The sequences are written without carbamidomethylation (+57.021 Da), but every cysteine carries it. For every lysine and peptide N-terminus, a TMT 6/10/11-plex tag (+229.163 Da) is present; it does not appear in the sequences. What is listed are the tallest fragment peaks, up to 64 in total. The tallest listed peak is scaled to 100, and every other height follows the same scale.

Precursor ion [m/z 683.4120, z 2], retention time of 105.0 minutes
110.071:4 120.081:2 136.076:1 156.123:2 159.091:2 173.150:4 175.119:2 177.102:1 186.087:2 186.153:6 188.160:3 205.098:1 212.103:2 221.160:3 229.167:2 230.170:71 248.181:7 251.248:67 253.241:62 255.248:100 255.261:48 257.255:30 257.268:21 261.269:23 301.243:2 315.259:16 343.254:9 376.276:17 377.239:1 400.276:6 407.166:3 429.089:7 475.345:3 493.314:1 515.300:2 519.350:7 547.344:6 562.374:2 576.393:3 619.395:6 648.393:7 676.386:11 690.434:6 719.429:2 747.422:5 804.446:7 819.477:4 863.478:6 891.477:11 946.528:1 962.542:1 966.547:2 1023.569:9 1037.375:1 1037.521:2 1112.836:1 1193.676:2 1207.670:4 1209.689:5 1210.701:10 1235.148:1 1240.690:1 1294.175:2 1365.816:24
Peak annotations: 376.276 (y1 +K); 475.345 (y2 +V); 562.374 (y3 +S); 619.395 (y4 +G); 690.434 (y5 +A); 819.477 (y6 +E); 966.547 (y7 +F); 1023.569 (y8 +G); 343.254 (b1 +L); 400.276 (b2 +G); 547.344 (b3 +F); 676.386 (b4 +E); 747.422 (b5 +A); 804.446 (b6 +G); 891.477 (b7 +S); 315.259 (a1); 519.350 (a3); 648.393 (a4); 719.429 (a5); 863.478 (a7); 1365.816 (parent); 120.081 (imm(F)); 230.170 (tag ion)
First choice: LGFEAGSVK (very high, 99%)
Formula: C57[13C]8H106N12[15N]2O17
Error: +1.8 ppm
Explained intensity: 35%
Bonds covered: 8 of 8
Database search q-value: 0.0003
Residues whose order the peaks leave open: none

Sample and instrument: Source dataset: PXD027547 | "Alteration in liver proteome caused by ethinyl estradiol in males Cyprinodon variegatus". Sample: Cyprinodon variegatus. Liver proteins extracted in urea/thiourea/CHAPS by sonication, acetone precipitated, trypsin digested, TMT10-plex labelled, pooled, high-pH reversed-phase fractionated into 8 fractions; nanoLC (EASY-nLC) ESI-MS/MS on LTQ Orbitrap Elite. Conditions of this sample: run type: fraction series; material: liver; sex: male; TMT mix: 5 ethinyl estradiol 100 ng/L pools and 5 solvent control (DMSO) pools; time: 7 days exposure. Digestion protease: trypsin. Instrument used: LTQ Orbitrap Elite.